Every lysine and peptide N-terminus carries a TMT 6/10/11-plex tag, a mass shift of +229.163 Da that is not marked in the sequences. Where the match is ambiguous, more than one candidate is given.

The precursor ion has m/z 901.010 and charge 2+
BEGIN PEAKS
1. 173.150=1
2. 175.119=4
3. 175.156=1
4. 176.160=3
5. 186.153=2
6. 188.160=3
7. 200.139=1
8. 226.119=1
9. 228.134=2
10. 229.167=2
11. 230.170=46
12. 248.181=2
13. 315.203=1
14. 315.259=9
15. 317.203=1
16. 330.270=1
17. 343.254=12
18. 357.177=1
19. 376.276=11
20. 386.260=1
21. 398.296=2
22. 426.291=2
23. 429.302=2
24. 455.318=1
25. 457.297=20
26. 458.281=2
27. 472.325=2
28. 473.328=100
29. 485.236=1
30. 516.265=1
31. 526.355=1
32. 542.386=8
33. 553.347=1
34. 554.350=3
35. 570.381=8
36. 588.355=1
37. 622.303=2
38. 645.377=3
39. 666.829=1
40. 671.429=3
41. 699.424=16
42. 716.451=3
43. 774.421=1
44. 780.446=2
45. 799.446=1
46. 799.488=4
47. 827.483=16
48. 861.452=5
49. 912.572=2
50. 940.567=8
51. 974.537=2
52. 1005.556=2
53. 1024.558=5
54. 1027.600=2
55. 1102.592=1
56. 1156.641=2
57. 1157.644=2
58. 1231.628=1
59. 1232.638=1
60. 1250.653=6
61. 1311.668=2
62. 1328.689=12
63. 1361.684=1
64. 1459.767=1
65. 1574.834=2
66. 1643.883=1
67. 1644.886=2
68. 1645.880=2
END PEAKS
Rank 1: INIEQISEGDPK
Conf.: confident
Elemental formula: C73[13C]8H135N17[15N]2O26 | Share of listed intensity explained: 82% | Precursor neutral mass: 1800.005 Da
Labelled peaks: {"200.14": "internal NI-CO", "228.13": "internal NI", "230.17": "cleaved tag", "315.26": "a1", "343.25": "b1", "357.18": "internal NIE", "376.28": "y1", "429.30": "a2", "455.32": "y2-H2O", "457.30": "b2", "473.33": "y2", "485.24": "internal NIEQ", "542.39": "a3", "570.38": "b3", "588.36": "y3", "645.38": "y4", "671.43": "a4", "699.42": "b4", "774.42": "y5", "799.49": "a5", "827.48": "b5", "861.45": "y6", "912.57": "a6", "940.57": "b6", "974.54": "y7", "1027.60": "b7", "1102.59": "y8", "1156.64": "b8", "1157.64": "b8 13C", "1231.63": "y9", "1232.64": "y9 13C", "1311.67": "b10-NH3", "1328.69": "b10"}

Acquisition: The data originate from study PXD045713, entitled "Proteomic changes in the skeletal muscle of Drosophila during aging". Biological source: Drosophila melanogaster. Experimental condition: run type: fraction series; strain: w1118; material: thorax (skeletal muscle), male; mixed conditions: age 1 week and 8 weeks; fraction: 15. Protein cleavage by trypsin. Mass spectrometer Orbitrap Fusion, fragmentation HCD.